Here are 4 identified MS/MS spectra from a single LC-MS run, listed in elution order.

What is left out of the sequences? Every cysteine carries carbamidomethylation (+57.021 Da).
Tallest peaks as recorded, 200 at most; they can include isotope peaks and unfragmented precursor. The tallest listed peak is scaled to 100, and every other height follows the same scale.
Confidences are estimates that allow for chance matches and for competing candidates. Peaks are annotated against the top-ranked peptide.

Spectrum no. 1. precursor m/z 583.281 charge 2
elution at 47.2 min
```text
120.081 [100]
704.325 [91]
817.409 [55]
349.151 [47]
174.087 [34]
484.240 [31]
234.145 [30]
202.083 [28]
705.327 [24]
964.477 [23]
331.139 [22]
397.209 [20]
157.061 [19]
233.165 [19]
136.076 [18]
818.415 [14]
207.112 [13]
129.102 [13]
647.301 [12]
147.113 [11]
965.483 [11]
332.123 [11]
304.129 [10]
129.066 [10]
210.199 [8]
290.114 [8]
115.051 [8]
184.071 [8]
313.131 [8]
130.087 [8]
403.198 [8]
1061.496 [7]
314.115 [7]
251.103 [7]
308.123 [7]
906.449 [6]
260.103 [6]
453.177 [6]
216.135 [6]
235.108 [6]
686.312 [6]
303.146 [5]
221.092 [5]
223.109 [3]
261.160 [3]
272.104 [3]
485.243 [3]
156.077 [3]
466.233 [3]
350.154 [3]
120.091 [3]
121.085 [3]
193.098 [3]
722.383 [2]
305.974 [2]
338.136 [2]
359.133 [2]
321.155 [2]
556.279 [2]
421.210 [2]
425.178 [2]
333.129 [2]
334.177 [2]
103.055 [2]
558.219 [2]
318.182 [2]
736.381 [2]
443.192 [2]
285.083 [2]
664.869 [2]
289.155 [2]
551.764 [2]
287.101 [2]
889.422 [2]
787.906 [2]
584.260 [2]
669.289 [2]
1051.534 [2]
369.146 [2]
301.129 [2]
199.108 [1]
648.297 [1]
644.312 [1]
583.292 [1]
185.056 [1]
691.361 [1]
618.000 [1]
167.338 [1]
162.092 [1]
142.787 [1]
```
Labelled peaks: 120.081 [F immonium], 121.085 [F immonium isotope], 129.102 [y1-H2O], 130.087 [y1-NH3], 136.076 [Y immonium], 147.113 [y1], 174.087 [a2], 184.071 [b2-H2O], 185.056 [b2-NH3], 193.098 [int. GY-CO], 202.083 [b2], 207.112 [int. SF-CO], 216.135 [y2-H2O], 221.092 [int. GY], 223.109 [int. YS-CO], 233.165 [int. FI-CO], 234.145 [y2], 235.108 [int. SF], 251.103 [int. YS], 261.160 [int. FI], 290.114 [int. GYS-H2O], 308.123 [int. GYS], 318.182 [int. FIG], 321.155 [a3], 331.139 [b3-H2O], 332.123 [b3-NH3], 333.129 [b3-NH3 isotope], 334.177 [int. IGY], 338.136 [int. SYS], 349.151 [b3], 350.154 [b3 isotope], 397.209 [y3], 421.210 [int. IGYS], 466.233 [y4-H2O], 484.240 [y4], 485.243 [y4 isotope], 647.301 [y5], 686.312 [y6-H2O], 704.325 [y6], 705.327 [y6 isotope], 817.409 [y7], 818.415 [y7 isotope], 964.477 [y8], 965.483 [y8 isotope]
Peptide candidates: {"NSFIGYSYSK": 0.99}
Modified residues: none
From protein: Aminotransferase (CD630_28280, Q183R4)
Position in protein: 239-248
Protein's organism: Clostridioides difficile
Precursor neutral mass: 1164.547 Da

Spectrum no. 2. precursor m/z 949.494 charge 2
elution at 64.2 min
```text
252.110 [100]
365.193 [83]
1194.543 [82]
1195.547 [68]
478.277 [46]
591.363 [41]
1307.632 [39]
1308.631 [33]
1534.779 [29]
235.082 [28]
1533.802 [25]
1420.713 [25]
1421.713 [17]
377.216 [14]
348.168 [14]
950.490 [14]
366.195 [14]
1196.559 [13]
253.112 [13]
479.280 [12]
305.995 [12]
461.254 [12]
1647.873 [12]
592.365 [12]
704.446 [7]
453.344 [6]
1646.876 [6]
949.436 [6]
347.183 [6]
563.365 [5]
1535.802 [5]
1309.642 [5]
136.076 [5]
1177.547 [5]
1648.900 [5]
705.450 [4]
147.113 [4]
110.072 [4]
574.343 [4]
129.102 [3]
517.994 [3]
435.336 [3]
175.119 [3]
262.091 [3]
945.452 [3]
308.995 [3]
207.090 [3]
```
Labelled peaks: 110.072 [H immonium], 175.119 [y1], 235.082 [b2-NH3], 252.110 [b2], 253.112 [b2 isotope], 347.183 [b3-H2O], 348.168 [b3-NH3], 365.193 [b3], 366.195 [b3 isotope], 377.216 [y3], 453.344 [int. ILIL], 461.254 [b4-NH3], 478.277 [b4], 479.280 [b4 isotope], 563.365 [a5], 591.363 [b5], 592.365 [b5 isotope], 704.446 [b6], 705.450 [b6 isotope], 1194.543 [y11], 1195.547 [y11 isotope], 1196.559 [y11 2nd isotope], 1307.632 [y12], 1308.631 [y12 isotope], 1309.642 [y12 2nd isotope], 1420.713 [y13], 1421.713 [y13 isotope], 1533.802 [y14], 1646.876 [y15]
Peptide candidates: {"NHILILPTSVCASDTTR": 0.90}
Modified residues: only the fixed ones
Precursor neutral mass: 1896.973 Da

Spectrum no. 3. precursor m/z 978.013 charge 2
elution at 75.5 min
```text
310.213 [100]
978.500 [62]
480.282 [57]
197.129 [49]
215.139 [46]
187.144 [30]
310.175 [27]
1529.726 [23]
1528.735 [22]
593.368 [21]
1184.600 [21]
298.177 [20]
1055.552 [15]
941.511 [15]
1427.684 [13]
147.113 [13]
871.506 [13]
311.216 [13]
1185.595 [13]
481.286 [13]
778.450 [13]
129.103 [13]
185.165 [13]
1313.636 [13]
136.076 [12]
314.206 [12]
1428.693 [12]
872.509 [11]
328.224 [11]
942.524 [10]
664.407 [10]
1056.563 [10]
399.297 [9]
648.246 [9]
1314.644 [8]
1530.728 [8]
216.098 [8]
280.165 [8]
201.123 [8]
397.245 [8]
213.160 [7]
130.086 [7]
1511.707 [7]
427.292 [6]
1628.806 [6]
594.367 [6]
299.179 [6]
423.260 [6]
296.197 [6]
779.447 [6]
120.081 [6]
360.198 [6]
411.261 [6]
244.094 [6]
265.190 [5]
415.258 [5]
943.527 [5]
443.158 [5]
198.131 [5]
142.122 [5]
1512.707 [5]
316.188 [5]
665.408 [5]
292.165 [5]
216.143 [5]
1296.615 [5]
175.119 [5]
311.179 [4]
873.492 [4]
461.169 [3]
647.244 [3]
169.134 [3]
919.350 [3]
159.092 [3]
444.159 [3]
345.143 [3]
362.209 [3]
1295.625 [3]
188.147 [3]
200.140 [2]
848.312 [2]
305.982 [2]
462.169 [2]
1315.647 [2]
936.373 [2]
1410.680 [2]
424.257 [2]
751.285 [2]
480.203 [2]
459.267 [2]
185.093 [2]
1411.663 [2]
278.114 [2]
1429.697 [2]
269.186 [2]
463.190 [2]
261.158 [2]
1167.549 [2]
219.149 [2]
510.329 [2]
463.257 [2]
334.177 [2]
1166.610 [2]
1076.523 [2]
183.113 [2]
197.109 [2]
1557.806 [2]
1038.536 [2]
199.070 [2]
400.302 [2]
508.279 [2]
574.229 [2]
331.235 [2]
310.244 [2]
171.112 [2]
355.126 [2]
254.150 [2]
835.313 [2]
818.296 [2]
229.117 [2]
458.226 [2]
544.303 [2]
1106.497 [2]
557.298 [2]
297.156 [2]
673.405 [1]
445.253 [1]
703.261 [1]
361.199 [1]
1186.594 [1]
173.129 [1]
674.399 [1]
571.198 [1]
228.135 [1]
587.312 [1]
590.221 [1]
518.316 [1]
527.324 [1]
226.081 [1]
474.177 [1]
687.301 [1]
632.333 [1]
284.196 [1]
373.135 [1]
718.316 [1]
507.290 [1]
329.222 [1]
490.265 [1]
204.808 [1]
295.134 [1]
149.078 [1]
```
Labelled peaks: 129.103 [y1-H2O], 130.086 [y1-NH3], 136.076 [Y immonium], 147.113 [y1], 171.112 [int. IG], 173.129 [int. VT-CO], 183.113 [int. VT-H2O], 185.165 [int. LV-CO], 187.144 [a2], 188.147 [a2 isotope], 197.129 [b2-H2O], 198.131 [b2-H2O isotope], 201.123 [int. VT], 213.160 [int. LV], 215.139 [b2], 216.098 [int. TN], 216.143 [b2 isotope], 226.081 [int. NE-H2O], 244.094 [int. NE], 278.114 [int. NY], 284.196 [int. IGL], 292.165 [y2-H2O], 296.197 [int. TLV-H2O], 310.175 [y2], 310.213 [b3-H2O], 311.179 [y2 isotope], 311.216 [b3-H2O isotope], 314.206 [int. TLV], 328.224 [b3], 334.177 [int. GLY], 345.143 [int. TNE], 355.126 [int. NEE-H2O], 373.135 [int. NEE], 399.297 [a4], 400.302 [a4 isotope], 415.258 [int. TLVT], 423.260 [y3], 427.292 [b4], 463.257 [y4-NH3], 480.282 [y4], 481.286 [y4 isotope], 510.329 [b5-H2O], 593.368 [y5], 594.367 [y5 isotope], 664.407 [y6], 665.408 [y6 isotope], 778.450 [y7], 779.447 [y7 isotope], 941.511 [y8], 1038.536 [y9-NH3], 1055.552 [y9], 1056.563 [y9 isotope], 1184.600 [y10], 1185.595 [y10 isotope], 1186.594 [y10 2nd isotope], 1295.625 [y11-H2O], 1296.615 [y11-NH3], 1313.636 [y11], 1314.644 [y11 isotope], 1315.647 [y11 2nd isotope], 1427.684 [y12], 1428.693 [y12 isotope], 1429.697 [y12 2nd isotope], 1511.707 [y13-NH3], 1512.707 [y13-NH3 isotope], 1528.735 [y13], 1529.726 [y13 isotope], 1530.728 [y13 2nd isotope], 1628.806 [b15-NH3]
Peptide candidates: {"ITLVTNEENYNAIGLYK": 0.99}
Modified residues: none
Precursor neutral mass: 1954.011 Da

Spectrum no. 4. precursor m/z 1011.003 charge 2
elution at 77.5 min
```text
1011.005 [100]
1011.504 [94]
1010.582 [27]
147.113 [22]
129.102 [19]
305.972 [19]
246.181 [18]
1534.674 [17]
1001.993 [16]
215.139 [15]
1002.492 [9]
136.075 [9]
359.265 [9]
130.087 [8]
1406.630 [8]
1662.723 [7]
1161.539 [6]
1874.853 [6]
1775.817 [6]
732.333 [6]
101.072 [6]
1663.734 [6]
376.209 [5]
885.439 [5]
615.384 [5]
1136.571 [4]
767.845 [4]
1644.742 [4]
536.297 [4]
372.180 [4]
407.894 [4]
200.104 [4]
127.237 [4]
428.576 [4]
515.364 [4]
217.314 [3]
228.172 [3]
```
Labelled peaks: 101.072 [Q immonium], 129.102 [y1-H2O], 130.087 [y1-NH3], 147.113 [y1], 200.104 [int. AQ], 215.139 [a2], 228.172 [y2-H2O], 246.181 [y2], 359.265 [y3], 372.180 [b3], 615.384 [y6], 732.333 [b12^2+], 767.845 [b13^2+], 885.439 [b7], 1001.993 [precursor-H2O^2+], 1002.492 [precursor-H2O^2+ isotope], 1011.005 [precursor^2+], 1011.504 [precursor^2+ isotope], 1136.571 [y10], 1161.539 [b9], 1406.630 [b11], 1534.674 [b13], 1644.742 [b14-H2O], 1662.723 [b14], 1663.734 [b14 isotope], 1775.817 [b15]
Peptide candidates: {"EIELEDRFENMGAQLVK": 0.99}
Modified residues: none
From protein: Chaperonin GroEL (groEL, Q18CT5)
Position in protein: 58-74
Protein's organism: Clostridioides difficile
Precursor neutral mass: 2019.991 Da

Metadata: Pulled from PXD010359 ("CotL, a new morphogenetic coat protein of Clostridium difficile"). This sample is of Clostridioides difficile 630 origin. Cleaved with trypsin. Acquisition details: instrument Q Exactive HF, fragmentation HCD.